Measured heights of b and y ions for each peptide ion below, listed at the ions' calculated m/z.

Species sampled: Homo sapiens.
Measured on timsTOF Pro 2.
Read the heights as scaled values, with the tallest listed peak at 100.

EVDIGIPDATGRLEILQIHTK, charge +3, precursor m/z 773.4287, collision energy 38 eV
229.12 18 b2
248.16 7 y2
344.15 27 b3
385.22 5 y3
457.23 8 b4
498.30 14 y4
514.25 26 b5
626.36 13 y5
627.33 11 b6
654.39 16 y11 2+
724.39 11 b7
739.45 13 y6
740.44 12 y13 2+
846.48 100 y15 2+
846.96 51 b16 2+
852.53 3 y7
903.02 11 y16 2+
931.53 7 y17 2+
981.57 2 y8
988.07 21 y18 2+
1045.58 16 y19 2+
1094.66 6 y9
1307.78 8 y11

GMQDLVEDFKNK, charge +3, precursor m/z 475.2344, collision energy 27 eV
389.25 68 y3
496.77 50 y8 2+
554.29 76 y9 2+
618.32 62 y10 2+
651.35 100 y5
780.39 54 y6
879.46 51 y7
992.54 29 y8
1107.57 64 y9

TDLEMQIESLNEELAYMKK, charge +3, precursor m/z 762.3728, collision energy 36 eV
217.08 51 b2
275.21 52 y2
330.17 39 b3
406.25 36 y3
441.74 43 y7 2+
459.21 37 b4
563.28 44 y9 2+
569.31 76 y4
590.25 61 b5
619.83 70 y10 2+
640.35 27 y5
663.34 42 y11 2+
718.31 29 b6
727.86 100 y12 2+
753.43 21 y6
784.41 65 y13 2+
831.39 56 b7
848.43 33 y14 2+
882.48 39 y7
913.95 70 y15 2+
960.43 18 b8
978.48 94 y16 2+
1011.52 37 y8
1035.02 66 y17 2+
1047.47 15 b9
1092.53 46 y18 2+
1125.56 25 y9
1274.59 27 b11
1325.68 26 y11
1403.64 16 b12
1454.72 34 y12
1567.80 12 y13

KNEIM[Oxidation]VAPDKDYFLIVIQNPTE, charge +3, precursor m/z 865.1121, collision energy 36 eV
249.11 33 y2
346.16 83 y3
460.20 86 y4
485.27 59 b4
588.26 77 y5
701.35 78 y6
710.84 59 b12 2+
800.41 80 y7
802.41 43 b7
840.92 53 b14 2+
896.46 40 y15 2+
897.46 29 b15 2+
899.47 83 b8
913.50 43 y8
946.99 48 b16 2+
1003.54 100 b17 2+
1014.49 34 b9
1067.57 59 b18 2+
1124.59 45 b19 2+
1173.11 46 b20 2+

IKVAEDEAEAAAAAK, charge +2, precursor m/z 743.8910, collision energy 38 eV
242.19 100 b2
341.25 65 b3
502.30 68 y6
541.33 71 b5
656.36 59 b6
702.38 61 y8
831.42 38 y9
856.44 33 b8
946.45 24 y10
985.48 24 b9
1075.49 38 y11
1127.56 25 b11
1146.53 57 y12
1198.59 34 b12
1245.60 50 y13
1269.63 53 b13
1340.67 41 b14
1373.69 26 y14

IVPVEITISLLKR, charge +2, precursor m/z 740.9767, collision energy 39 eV
213.16 38 b2
310.21 35 b3
529.38 21 y4
538.32 36 b5
616.41 29 y5
729.50 32 y6
830.55 100 y7
943.63 39 y8
952.57 32 b9
1072.67 55 y9
1171.74 24 y10
1268.79 41 y11